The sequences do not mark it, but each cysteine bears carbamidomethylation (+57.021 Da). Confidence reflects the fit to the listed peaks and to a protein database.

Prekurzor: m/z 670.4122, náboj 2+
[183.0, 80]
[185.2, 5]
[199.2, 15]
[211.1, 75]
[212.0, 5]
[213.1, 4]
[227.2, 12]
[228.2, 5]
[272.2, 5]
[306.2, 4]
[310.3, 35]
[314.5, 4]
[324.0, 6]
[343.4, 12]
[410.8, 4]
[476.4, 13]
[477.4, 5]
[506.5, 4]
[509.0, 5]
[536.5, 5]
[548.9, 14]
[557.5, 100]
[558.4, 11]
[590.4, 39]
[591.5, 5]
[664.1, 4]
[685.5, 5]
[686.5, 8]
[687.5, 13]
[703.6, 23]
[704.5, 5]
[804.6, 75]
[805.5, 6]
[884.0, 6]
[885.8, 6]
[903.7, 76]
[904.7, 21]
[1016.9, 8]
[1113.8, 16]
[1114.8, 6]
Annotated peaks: 306.2 y(2) +MR, 476.4 y(4) +GL, 590.4 y(5) +N, 703.6 y(6) +L, 804.6 y(7) +T, 903.7 y(8) +V, 509.0 y(9)++ +I, 1113.8 y(10) +P, 557.5 y(10)++, 227.2 b(2) +LL, 536.5 b(5) +PIV, 685.5 y(6)-H2O, 686.5 y(6)-NH3, 199.2 a(2), 1016.9 y(9) or b(10)-H2O, 477.4 y(4) 13C, 591.5 y(5) 13C, 704.5 y(6) 13C, 805.5 y(7) 13C, 1114.8 y(10) 13C
Call: LLPIVTLNGLMR - 99%
Cleavages seen: 8 of 11; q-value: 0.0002

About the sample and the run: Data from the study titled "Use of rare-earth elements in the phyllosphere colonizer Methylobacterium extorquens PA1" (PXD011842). The sample derives from Methylorubrum extorquens PA1. Sample details: strain: PA1; material: bacterial cells. Proteins were cut into peptides with trypsin. Recorded with HCD fragmentation (instrument: Orbitrap Fusion). The fragment scans are low resolution (about ±0.5 m/z).